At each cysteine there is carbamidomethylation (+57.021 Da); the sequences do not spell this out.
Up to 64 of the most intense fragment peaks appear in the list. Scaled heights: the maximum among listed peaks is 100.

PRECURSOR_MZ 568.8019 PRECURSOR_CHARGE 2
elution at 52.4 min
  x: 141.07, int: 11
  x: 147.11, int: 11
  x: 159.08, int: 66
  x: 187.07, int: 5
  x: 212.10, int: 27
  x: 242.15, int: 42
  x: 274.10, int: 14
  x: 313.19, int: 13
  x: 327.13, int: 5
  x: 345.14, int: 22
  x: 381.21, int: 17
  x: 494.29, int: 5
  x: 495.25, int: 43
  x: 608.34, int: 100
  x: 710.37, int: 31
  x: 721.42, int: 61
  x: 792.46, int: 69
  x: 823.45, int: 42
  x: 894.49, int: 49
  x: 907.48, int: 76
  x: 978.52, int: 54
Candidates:
1. ASADAILNSFK: 99%
PTMs: none; Monoisotopic mass: 1135.5873 Da; Order not fixed by the main ion series: A1-S2, S9-F10
Identified fragments: 147.11 [y1 +K], 381.21 [y3 +SF], 495.25 [y4 +N], 608.34 [y5 +L], 721.42 [y6 +I], 792.46 [y7 +A], 907.48 [y8 +D], 978.52 [y9 +A], 159.08 [b2 +AS], 345.14 [b4 +AD], 141.07 [b2-H2O], 212.10 [b3-H2O], 327.13 [b4-H2O], 187.07 [internal AD], 274.10 [internal SAD]

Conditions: Enzyme used for proteolysis: trypsin. Mass spectrometer: Q Exactive.